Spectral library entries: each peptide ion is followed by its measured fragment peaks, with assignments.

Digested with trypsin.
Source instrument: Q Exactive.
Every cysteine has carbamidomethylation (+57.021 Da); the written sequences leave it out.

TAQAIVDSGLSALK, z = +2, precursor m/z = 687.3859
101.071 / 100 <imm Q>, 129.066 / 6, 129.102 / 10 <y1-H2O>, 130.086 / 7 <y1-NH3>, 136.076 / 5, 145.097 / 47 <a2>, 147.113 / 17 <y1>, 155.082 / 7 <b2-H2O>,
157.134 / 5 <AI-CO internal>, 172.108 / 10 <AQ-CO internal>, 173.092 / 38 <b2>, 175.119 / 4, 182.093 / 9, 183.077 / 4, 185.129 / 6 <AI internal>, 185.165 / 4,
190.119 / 4, 200.103 / 38 <AQ internal>, 258.145 / 2 <SGL internal>, 260.197 / 7 <y2>, 268.165 / 7, 271.140 / 7 <AQA internal>, 283.140 / 5 <b3-H2O>, 295.176 / 3,
296.160 / 8, 299.135 / 10, 301.151 / 50 <b3>, 313.187 / 12 <QAI internal>, 327.166 / 5, 331.234 / 10 <y3>, 337.151 / 3, 339.203 / 4,
344.193 / 5 <a4>, 354.177 / 10 <b4-H2O>, 355.161 / 5 <b4-NH3>, 369.213 / 4, 372.188 / 48 <b4>, 373.172 / 5 <DSGL internal>, 379.198 / 4, 395.229 / 3,
418.266 / 22 <y4>, 440.251 / 4, 457.276 / 3 <a5>, 467.262 / 2 <b5-H2O>, 472.240 / 2, 485.271 / 7 <b5>, 511.289 / 2, 513.230 / 3,
531.241 / 5, 588.371 / 11 <y6>, 612.300 / 4, 626.315 / 2, 630.310 / 4, 644.325 / 4, 675.404 / 31 <y7>, 725.383 / 2,
743.393 / 7, 790.431 / 48 <y8>, 871.488 / 5 <y9-H2O>, 889.499 / 78 <y9>, 1002.584 / 46 <y10>, 1073.620 / 39 <y11>, 1184.653 / 7 <y12-NH3>, 1201.679 / 4 <y12>
How sure: very high